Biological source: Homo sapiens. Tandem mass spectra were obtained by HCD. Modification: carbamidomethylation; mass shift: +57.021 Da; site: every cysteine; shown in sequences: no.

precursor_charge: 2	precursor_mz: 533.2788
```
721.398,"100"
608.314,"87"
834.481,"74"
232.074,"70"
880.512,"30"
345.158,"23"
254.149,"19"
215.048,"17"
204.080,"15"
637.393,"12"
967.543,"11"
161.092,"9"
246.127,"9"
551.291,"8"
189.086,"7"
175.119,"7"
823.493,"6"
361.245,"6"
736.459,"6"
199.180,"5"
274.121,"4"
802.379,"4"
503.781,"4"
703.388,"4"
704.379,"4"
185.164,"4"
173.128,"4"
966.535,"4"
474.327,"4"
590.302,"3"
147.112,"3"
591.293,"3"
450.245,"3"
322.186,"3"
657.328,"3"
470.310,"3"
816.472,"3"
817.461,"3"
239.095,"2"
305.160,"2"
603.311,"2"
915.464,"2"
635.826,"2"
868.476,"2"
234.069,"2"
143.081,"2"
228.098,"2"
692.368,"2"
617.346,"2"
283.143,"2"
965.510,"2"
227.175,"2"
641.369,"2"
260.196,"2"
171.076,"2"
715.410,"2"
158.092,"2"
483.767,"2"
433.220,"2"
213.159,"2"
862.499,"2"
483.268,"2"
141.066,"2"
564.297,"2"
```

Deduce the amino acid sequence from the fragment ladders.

Converting the precursor at m/z 533.2788 (2+) to neutral mass gives 1064.543 Da.

y ions, from the C-terminus, starting at water plus a proton (19.018):
y1 175.119: +156.101 = R
y2 322.186: +147.067 = F
y3 450.245: +128.059 = Q
y4 551.291: +101.046 = T
y5 608.314: +57.023 = G
y6 721.398: +113.084 = L/I
y7 834.481: +113.083 = L/I
Taking the last y ion from MH+ leaves 231.07 = tentatively A + C(+57.02), order unknown

b series, read from the N-terminus, beginning at a proton (1.007):
b2 232.074: +231.067 = tentatively A + C(+57.02), order unknown
b3 345.158: +113.084 = L/I

Combined: [231.067 Da]LLGTQFR. These steps give only the mass of each gap. L stands for leucine or isoleucine, which have the same mass.

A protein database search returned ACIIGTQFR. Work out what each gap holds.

The gap of 231.067 is AC[Carbamidomethyl], calculated 231.068.
Its calculated mass is 1064.544 Da, and the precursor gives 1064.543.

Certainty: 0.99
Annotation: 158.092: y1-17, 175.119: y1, 199.180: internal II-28, 204.080: a2, 227.175: internal II, 232.074: b2, 246.127: internal CI-28, 274.121: internal CI, 305.160: y2-17, 322.186: y2, 345.158: b3, 433.220: y3-17, 450.245: y3, 551.291: y4, 590.302: y5-18, 591.293: y5-17, 608.314: y5, 703.388: y6-18, 721.398: y6, 816.472: y7-18, 817.461: y7-17, 834.481: y7